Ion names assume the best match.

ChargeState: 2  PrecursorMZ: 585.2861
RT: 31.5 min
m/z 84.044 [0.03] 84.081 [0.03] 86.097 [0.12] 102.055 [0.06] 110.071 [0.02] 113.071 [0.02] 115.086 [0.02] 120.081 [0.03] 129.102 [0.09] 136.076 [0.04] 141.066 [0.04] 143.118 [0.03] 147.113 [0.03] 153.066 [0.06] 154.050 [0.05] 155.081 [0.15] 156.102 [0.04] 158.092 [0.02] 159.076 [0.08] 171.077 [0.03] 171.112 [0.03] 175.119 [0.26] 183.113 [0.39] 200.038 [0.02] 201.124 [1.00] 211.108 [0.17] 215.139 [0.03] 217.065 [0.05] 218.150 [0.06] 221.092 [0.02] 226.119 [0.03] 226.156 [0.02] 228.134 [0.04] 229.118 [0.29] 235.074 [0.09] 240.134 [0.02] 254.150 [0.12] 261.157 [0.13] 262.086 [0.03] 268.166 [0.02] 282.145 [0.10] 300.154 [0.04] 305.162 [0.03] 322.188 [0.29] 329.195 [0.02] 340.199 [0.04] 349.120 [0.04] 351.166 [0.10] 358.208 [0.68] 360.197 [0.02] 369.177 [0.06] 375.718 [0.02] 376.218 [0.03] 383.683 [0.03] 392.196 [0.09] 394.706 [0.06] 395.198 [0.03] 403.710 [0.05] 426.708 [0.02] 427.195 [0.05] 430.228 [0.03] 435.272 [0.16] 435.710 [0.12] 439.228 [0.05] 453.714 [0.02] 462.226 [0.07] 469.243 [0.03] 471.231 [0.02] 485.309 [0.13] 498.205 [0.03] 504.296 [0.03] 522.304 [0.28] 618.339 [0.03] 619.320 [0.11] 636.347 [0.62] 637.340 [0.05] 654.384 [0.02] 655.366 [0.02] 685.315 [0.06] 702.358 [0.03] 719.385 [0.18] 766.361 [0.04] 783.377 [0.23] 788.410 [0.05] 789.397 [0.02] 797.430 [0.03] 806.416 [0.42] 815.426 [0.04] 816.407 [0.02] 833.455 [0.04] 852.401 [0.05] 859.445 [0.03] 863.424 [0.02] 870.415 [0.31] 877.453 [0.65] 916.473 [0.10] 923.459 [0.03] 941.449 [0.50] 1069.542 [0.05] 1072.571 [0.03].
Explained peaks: y1 175.119; y2 322.188; y3 435.272; y4 522.304; y5 636.347; y6 783.377; y6^2 392.196; y7 870.415; y7^2 435.710; y8 941.449; y8^2 471.231; b2 229.118; b3 300.154; y1-NH3 158.092; y2-NH3 305.162; y4-H2O 504.296; y5-H2O 618.339; y5-NH3 619.320; y6-CH4SO 719.385; y6-NH3 766.361; y6-CH4SO^2 360.197; y6-NH3^2 383.683; y7-CH4SO 806.416; y7-H2O 852.401; y7-CH4SO^2 403.710; y7-H2O^2 426.708; y7-NH3^2 427.195; y8-CH4SO 877.453; y8-CH4SO^2 439.228; y8-H2O^2 462.226; b2-H2O 211.108; b3-H2O 282.145; b4-H2O 369.177; a1 102.055; a2 201.124; int. AS-H2O 141.066; int. VA-CO 143.118; int. AS 159.076; int. VA 171.112; int. SM(ox)-H2O 217.065; int. SM(ox) 235.074; int. LF 261.157; int. M(ox)N 262.086; int. SM(ox)N 349.120; imm(E-H2O) 84.044; imm(L/I) 86.097; imm(F) 120.081
Top candidate: EVASM(ox)NSLFR
P(correct): 99%
PTMs: oxidation on M5 | Precursor mass error: +2.6 ppm | Bonds covered: 8 of 9 | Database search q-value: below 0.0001 | Measured neutral mass: 1168.558 Da | Residues whose order the peaks leave open: E1-V2

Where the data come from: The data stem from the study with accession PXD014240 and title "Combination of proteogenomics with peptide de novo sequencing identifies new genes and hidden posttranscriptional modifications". The analysed material came from Sordaria macrospora. Sample details: strain: R19027 (wild type); genotype: wild type; genome: PRJNA391581; material: mycelium; time: 7 days; medium: BMM liquid medium; method: trypsin digestion, pH 8. Protease for the digest: trypsin.